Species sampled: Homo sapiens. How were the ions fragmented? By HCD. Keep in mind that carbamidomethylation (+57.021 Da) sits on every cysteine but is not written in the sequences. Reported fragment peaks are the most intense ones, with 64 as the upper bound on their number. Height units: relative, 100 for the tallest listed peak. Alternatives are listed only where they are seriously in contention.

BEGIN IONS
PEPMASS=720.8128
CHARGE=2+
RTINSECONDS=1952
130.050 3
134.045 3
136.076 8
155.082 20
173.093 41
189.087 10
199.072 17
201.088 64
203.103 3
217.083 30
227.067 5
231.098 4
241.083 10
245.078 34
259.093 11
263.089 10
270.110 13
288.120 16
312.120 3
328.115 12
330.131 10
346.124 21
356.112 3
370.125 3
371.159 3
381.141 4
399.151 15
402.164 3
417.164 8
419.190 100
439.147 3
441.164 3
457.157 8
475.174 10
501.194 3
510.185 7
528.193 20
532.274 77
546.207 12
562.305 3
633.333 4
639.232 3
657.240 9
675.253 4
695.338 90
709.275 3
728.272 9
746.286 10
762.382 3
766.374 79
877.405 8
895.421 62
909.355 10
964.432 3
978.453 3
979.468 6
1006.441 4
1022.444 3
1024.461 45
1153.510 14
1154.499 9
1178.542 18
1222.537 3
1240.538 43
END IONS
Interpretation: AESEQ[+0.9840]EAYLRED
Posterior probability: 0.99
Chemical formula: C59H89N15O27 | Error: +4.0 ppm | Explained intensity: 89% | Protein: Diablo IAP-binding mitochondrial protein (DIABLO, Q9NR28)
Assignments:
y1	134.045
Imm-Y	136.076
a2	173.093
int(ES-CO)	189.087
int(ES-H2O)	199.072
b2	201.088
int(ES)	217.083
int(EQ[+0.9840]-CO)	231.098
int(EQ[+0.9840]-H2O)	241.083
y2-H2O	245.078
int(EQ[+0.9840])	259.093
y2	263.089
b3-H2O	270.110
b3	288.120
int(Q[+0.9840]EA-H2O)	312.120
int(ESE-H2O)	328.115
int(Q[+0.9840]EA)	330.131
int(ESE)	346.124
b4-H2O	399.151
y3-NH3	402.164
b4	417.164
y3	419.190
b5-H2O	528.193
y4	532.274
b5	546.207
b6-H2O	657.240
b6	675.253
y5	695.338
b7-H2O	728.272
b7	746.286
y6	766.374
y7-H2O	877.405
y7	895.421
b8	909.355
y8-H2O	1006.441
b9	1022.444
y8	1024.461
y9	1153.510
b10	1178.542
y10-H2O	1222.537
y10	1240.538